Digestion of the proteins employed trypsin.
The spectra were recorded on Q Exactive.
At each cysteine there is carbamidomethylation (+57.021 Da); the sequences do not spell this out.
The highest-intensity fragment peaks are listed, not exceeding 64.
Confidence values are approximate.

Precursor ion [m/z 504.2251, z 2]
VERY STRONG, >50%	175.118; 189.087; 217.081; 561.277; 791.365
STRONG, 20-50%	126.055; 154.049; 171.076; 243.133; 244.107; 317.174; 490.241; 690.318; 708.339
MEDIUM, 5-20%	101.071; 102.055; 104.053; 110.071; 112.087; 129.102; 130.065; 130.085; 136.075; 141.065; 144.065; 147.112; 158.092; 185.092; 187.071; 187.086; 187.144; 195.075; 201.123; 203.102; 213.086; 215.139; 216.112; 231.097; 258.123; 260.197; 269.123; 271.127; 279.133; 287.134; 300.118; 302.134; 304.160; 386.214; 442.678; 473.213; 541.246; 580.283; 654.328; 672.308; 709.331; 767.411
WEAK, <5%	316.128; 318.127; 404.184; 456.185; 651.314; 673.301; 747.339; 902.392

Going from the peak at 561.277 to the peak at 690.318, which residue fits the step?
Between the peaks lies a gap of 129.041, matching glutamate (E), for which the residue mass is 129.043.

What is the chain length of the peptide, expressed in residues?
8 residues.

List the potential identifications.
- SETEAWER, 99%

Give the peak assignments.
561.277 [y4], 791.365 [y6], 189.087 [a2], 175.118 [y1], 217.081 [b2], 690.318 [y5], 490.241 [y3], 102.055 [Imm-E], 231.097 [internal-ET], 203.102 [internal-ET-CO], 304.160 [y2], 213.086 [internal-ET-H2O], 672.308 [y5-H2O], 302.134 [internal-TEA], 287.134 [y2-NH3], 158.092 [y1-NH3], 300.118 [b3-H2O], 258.123 [internal-AW], 473.213 [y3-NH3], 112.087 [Imm-R-NH3], 316.128 [internal-WE], 902.392 [y7-H2O], 318.127 [b3]

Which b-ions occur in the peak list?
b2 and b3.

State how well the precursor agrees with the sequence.
The calculated m/z is 504.2251, so the error is +0.1 ppm.